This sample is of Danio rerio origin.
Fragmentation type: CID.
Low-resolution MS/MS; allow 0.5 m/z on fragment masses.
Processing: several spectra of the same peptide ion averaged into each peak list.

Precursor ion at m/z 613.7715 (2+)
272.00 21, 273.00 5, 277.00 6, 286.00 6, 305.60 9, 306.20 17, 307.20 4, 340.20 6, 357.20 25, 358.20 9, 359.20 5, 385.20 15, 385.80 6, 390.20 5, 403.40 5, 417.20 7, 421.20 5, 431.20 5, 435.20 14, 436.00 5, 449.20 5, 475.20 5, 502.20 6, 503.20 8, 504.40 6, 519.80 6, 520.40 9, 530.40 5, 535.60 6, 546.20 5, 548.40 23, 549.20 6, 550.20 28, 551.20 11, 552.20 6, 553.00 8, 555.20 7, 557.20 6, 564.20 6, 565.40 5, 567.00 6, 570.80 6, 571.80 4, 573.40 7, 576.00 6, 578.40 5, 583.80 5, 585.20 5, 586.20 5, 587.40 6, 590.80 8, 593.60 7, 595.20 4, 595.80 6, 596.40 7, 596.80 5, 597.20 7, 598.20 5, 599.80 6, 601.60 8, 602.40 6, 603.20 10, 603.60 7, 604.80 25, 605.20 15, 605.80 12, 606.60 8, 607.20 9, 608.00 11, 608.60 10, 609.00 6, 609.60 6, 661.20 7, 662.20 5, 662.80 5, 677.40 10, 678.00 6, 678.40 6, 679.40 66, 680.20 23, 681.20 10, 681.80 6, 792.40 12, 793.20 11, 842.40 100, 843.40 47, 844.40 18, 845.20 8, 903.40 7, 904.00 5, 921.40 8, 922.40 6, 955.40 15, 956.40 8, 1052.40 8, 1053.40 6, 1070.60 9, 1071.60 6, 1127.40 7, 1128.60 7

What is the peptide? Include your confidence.
VGDLYEDEMR (0.99)

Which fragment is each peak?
{"y2": 306.20, "a4": 357.20, "b4": 385.20, "y3-H2O": 417.20, "y3": 435.20, "b5": 548.40, "y4": 550.20, "y4 isotope": 551.20, "precursor-H2O 2+": 604.80, "b6": 677.40, "y5": 679.40, "b7": 792.40, "y6": 842.40, "y6 isotope": 843.40, "b8-H2O": 903.40, "b8": 921.40, "b8 isotope": 922.40, "y7": 955.40, "y7 isotope": 956.40, "y8": 1070.60, "y8 isotope": 1071.60}

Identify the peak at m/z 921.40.
Assignment for m/z 921.40: b8, i.e. the first 8 residues (VGDLYEDE), charge 1+.

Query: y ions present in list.
y2, y3, y4, y5, y6, y7 and y8.